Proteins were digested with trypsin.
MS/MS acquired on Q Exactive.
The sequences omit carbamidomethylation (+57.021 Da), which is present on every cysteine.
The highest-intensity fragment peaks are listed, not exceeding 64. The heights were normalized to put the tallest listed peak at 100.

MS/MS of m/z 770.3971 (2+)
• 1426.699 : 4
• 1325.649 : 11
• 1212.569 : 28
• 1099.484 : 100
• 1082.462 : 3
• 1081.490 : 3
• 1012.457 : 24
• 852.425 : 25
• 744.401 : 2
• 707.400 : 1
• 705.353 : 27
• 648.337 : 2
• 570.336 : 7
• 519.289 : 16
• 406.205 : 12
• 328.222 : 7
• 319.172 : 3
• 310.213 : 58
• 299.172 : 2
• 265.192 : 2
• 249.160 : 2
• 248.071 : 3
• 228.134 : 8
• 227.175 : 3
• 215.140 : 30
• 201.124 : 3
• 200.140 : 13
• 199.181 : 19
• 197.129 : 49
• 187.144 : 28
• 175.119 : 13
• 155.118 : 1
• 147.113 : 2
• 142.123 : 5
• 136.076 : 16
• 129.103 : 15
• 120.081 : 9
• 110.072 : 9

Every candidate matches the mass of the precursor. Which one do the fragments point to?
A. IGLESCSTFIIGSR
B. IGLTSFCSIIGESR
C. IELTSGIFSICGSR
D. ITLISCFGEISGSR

Answer: D
How many b and y ions match? 3 for A, 2 for B, 3 for C and 14 for D.

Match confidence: 0.99
Peaks accounted for: 120.081 [immonium F], 175.119 [y1], 187.144 [a2], 197.129 [b2-H2O], 199.181 [int(LI-CO)], 201.124 [int(IS)], 215.140 [b2], 227.175 [int(LI)], 248.071 [int(SC)], 310.213 [b3-H2O], 319.172 [y3], 328.222 [b3], 406.205 [y4], 519.289 [y5], 648.337 [y6], 705.353 [y7], 852.425 [y8], 1012.457 [y9], 1082.462 [y10-NH3], 1099.484 [y10], 1212.569 [y11], 1325.649 [y12], 1426.699 [y13]